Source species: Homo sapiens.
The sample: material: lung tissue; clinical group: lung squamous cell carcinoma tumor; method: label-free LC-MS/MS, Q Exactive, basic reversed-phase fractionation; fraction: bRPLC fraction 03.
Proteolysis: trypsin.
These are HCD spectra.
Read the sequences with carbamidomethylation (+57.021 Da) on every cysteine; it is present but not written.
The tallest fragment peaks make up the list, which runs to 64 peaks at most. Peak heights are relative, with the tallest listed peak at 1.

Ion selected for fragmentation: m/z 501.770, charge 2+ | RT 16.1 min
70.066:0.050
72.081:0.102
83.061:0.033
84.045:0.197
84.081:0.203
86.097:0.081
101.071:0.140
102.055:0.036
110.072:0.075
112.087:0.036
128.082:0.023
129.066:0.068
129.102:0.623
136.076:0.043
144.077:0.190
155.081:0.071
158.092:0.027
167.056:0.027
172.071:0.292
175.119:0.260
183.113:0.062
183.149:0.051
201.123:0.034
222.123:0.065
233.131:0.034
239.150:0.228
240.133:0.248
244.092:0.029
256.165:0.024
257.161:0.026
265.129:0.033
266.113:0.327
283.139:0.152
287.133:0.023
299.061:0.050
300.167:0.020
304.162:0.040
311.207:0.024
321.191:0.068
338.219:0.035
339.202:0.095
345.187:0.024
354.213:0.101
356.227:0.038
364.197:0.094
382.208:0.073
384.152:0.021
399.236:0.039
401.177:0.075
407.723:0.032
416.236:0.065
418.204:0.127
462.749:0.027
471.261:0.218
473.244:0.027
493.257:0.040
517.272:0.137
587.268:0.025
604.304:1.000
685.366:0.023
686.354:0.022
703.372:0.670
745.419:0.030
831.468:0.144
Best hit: (+43.01)-QKVSVNER
Conf.: confident, 99%
Chemical formula: C40H71N15O15 | Calculated monoisotopic mass: 1001.5254 Da | Protein match: Haptoglobin (HP, P00738) | Position in protein: 254-261 | Species: Homo sapiens | Precursor neutral mass: 1001.525 Da | Order not fixed by the main ion series: none
Fragment ions: 72.081 V immonium | 84.045 E-H2O immonium | 84.081 K-NH3 immonium | 101.071 Q immonium | 102.055 E immonium | 112.087 R-NH3 immonium | 144.077 a1 | 158.092 y1-NH3 | 172.071 b1 | 175.119 y1 | 244.092 int(NE) | 283.139 b2-NH3 | 287.133 y2-NH3 | 300.167 b2 | 304.162 y2 | 382.208 b3-NH3 | 399.236 b3 | 401.177 y3-NH3 | 407.723 y7-NH3^2 | 416.236 y7^2 | 418.204 y3 | 493.257 prec-NH3^2 | 517.272 y4 | 604.304 y5 | 685.366 y6-H2O | 703.372 y6 | 831.468 y7